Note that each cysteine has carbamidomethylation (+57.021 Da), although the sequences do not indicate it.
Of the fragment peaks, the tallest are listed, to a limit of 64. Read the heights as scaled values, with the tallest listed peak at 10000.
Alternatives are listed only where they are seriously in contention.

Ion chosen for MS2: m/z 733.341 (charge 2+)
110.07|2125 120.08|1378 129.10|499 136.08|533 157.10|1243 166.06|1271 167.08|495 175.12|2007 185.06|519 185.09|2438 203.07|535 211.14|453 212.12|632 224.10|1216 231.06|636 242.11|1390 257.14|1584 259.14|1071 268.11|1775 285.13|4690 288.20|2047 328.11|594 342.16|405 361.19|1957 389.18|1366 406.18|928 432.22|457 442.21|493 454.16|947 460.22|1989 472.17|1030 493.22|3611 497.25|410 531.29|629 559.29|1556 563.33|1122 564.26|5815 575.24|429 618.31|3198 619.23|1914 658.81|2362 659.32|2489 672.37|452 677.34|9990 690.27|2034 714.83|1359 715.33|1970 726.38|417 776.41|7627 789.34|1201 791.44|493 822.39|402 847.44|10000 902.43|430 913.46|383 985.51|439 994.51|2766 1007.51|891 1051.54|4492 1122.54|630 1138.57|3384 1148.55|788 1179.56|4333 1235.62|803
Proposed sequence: DDPSGFAVLASCAR
Match probability: 99%
Not ruled out: nothing close
Monoisotopic mass: 1464.6667 Da | Matched intensity: 66% | From protein: Sedoheptulokinase (SHPK, Q9UHJ6) | Protein positions: 27-40
What each peak is:
* 120.08 = F immonium
* 157.10 = int PS-CO
* 167.08 = int PS-H2O
* 175.12 = y1
* 185.09 = int PS
* 203.07 = a2
* 224.10 = int PSG-H2O
* 231.06 = b2
* 242.11 = int PSG
* 328.11 = b3
* 389.18 = int PSGF
* 406.18 = y3
* 454.16 = b5-H2O
* 460.22 = int PSGFA
* 472.17 = b5
* 493.22 = y4
* 559.29 = int PSGFAV
* 564.26 = y5
* 618.31 = y12++
* 619.23 = b6
* 677.34 = y6
* 690.27 = b7
* 776.41 = y7
* 789.34 = b8
* 847.44 = y8
* 902.43 = b9
* 994.51 = y9
* 1051.54 = y10
* 1138.57 = y11
* 1235.62 = y12

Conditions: Source species: Homo sapiens. Recorded for this sample: run type: fraction series; strain: Hep3B; material: cells; health: hepatocellular carcinoma; method: Q Exactive, data-dependent LC-MS/MS; fraction: fraction 5. Ions fragmented via HCD.